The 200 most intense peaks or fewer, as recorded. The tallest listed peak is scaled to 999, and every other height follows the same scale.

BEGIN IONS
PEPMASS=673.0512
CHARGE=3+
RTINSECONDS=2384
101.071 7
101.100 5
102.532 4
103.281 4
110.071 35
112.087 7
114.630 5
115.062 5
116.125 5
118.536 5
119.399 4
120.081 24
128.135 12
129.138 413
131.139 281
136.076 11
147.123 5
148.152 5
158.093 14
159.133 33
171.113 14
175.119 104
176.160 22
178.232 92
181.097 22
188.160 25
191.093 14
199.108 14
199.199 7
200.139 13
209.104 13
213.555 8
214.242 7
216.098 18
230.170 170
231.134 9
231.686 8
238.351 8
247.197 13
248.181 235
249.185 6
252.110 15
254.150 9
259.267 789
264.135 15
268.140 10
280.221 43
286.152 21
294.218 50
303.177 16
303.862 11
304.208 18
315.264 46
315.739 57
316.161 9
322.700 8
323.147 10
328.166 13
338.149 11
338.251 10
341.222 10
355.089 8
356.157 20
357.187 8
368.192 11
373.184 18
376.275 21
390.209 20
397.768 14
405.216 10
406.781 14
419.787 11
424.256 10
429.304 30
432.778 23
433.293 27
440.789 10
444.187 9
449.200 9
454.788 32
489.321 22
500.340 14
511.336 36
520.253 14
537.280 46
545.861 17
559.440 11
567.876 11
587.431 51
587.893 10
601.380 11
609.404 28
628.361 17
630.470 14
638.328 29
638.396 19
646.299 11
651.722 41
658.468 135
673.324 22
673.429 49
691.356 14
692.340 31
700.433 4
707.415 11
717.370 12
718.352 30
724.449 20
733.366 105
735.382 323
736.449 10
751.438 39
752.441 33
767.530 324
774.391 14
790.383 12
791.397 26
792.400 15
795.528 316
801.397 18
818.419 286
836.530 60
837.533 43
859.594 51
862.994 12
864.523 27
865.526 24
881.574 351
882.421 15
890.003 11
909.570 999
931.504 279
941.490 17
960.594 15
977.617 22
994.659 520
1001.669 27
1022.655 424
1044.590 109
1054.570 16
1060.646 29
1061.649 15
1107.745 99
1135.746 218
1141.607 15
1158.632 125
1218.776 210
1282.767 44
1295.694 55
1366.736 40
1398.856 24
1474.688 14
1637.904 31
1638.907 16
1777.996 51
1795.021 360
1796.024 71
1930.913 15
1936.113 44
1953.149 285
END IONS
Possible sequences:
1) [+229.1629]-K[+229.1629]AHNILM[+15.9949]PTFSQR, probability 0.99
Mods: a TMT 6/10/11-plex tag on the N-terminus, a TMT 6/10/11-plex tag on K1 and oxidation on M7 | Formula: C84[13C]8H151N23[15N]2O23S | Monoisotopic mass: 2016.1344 Da | Mass error: -1.3 ppm | Intensity explained: 62% | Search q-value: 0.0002 | From protein: Bifunctional cytochrome P450/NADPH--P450 reductase 1 (cypD, O08394) | Taxon: Bacillus subtilis | Precursor neutral mass: 2016.132 Da
Peaks accounted for: 909.570 = b4, 994.659 = a5, 1022.655 = b5, 129.138 = reporter ion, 881.574 = a4, 767.530 = a3, 735.382 = y6, 795.528 = b3, 818.419 = y7-CH4SO, 131.139 = reporter ion, 931.504 = y8-CH4SO, 1135.746 = b6, 1218.776 = b7-CH4SO, 230.170 = cleaved tag, 658.468 = b2, 1158.632 = y10-CH4SO, 1044.590 = y9-CH4SO, 175.119 = y1, 1107.745 = a6, 1295.694 = y11-CH4SO, 587.431 = b1, 294.218 = b1 2+, 537.280 = y4, 1282.767 = b7, 651.722 = parent-CH4SO 3+, 1366.736 = y12-CH4SO, 110.071 = Imm-H, 718.352 = y6-NH3, 638.328 = y5, 120.081 = Imm-F, 286.152 = y2-NH3, 390.209 = y3, 373.184 = y3-NH3, 303.177 = y2, 882.421 = y7, 630.470 = a2, 520.253 = y4-NH3, 158.093 = y1-NH3, 128.135 = reporter ion, 717.370 = y6-H2O, 368.192 = y6 2+, 559.440 = a1, 323.147 = AHN internal, 341.222 = NIL internal, 112.087 = Imm-R-NH3, 101.071 = Imm-Q

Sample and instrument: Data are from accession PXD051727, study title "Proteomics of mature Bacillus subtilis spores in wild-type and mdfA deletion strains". Sample species: Bacillus subtilis PY79. Experimental condition: strain: PY79; material: mature spores; extract: high pH reversed-phase peptide fraction; fraction: 8. Protease for the digest: trypsin. Instrument for these spectra: Orbitrap Fusion.